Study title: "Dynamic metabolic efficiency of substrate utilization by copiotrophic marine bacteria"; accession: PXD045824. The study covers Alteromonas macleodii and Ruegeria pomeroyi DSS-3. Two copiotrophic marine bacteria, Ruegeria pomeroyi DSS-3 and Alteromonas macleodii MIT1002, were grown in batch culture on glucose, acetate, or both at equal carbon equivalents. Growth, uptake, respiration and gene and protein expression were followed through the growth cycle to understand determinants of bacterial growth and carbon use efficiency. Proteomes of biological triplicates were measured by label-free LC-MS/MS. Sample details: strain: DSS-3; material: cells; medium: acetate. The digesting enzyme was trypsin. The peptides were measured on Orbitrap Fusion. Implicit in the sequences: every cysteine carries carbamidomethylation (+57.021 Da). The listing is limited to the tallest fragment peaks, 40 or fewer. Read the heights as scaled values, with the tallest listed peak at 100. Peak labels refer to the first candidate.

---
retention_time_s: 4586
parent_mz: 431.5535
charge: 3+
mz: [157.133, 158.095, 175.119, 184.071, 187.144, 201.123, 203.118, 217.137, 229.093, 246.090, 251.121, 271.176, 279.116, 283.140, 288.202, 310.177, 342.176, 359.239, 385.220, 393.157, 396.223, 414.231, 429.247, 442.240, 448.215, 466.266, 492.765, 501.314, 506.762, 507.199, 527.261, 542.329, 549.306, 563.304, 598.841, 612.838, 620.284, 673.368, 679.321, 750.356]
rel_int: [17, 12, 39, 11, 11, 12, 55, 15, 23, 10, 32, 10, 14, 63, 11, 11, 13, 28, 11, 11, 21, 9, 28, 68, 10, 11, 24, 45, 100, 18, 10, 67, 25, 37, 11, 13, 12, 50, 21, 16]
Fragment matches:
- 442.240: y8-17(2+)
- 542.329: y5
- 283.140: internal D[-18.0106]GK
- 673.368: y6
- 251.121: a2
- 429.247: y4
- 396.223: internal ID[-18.0106]GK
- 507.199: b4
- 279.116: b2
- 342.176: internal NNL
- 620.284: b5
- 385.220: y7-17(2+)
- 393.157: b3
Putative IDs:
- FMNNLMID[-18.0106]GKK (40%)
Observed mass: 1291.639 Da